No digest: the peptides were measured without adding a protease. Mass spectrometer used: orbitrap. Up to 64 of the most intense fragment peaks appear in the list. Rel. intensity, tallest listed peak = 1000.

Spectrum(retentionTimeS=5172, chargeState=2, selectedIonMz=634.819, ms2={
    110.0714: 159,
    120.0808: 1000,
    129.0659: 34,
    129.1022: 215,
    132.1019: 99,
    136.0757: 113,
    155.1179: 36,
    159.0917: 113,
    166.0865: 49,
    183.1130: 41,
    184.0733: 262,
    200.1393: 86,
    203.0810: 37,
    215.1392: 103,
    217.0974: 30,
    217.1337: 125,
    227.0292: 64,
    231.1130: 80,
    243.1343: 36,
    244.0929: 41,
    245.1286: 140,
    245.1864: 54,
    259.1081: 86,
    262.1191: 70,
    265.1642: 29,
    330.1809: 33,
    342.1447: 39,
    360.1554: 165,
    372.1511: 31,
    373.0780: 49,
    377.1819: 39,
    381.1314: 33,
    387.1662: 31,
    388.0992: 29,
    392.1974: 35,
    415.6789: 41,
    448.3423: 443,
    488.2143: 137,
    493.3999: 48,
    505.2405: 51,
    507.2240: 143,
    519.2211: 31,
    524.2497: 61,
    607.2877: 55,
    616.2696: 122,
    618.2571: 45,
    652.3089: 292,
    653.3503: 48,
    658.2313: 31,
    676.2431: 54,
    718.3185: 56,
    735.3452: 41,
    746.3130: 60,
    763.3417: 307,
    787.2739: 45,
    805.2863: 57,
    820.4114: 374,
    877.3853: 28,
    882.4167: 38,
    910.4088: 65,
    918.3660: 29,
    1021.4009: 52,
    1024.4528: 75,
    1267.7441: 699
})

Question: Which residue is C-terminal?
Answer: Leucine or isoleucine (L/I)

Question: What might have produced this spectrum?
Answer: FPFDQQFNIL (confidence 0.99)

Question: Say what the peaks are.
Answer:
imm. F 120.08
y1 132.10
a2 217.13
b2 245.13
y2 245.19
internal PFD 360.16
internal DQQ 372.15
b3 392.20
internal PFDQ 488.21
b4 507.22
internal FDQQ 519.22
internal PFDQQ 616.27
b5-NH3 618.26
a6 735.35
b6-NH3 746.31
b6 763.34
a7 882.42
b7 910.41
b8 1024.45

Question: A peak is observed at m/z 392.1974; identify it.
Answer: The signal at m/z 392.1974 corresponds to b3, namely the first 3 residues (FPF), charge 1+.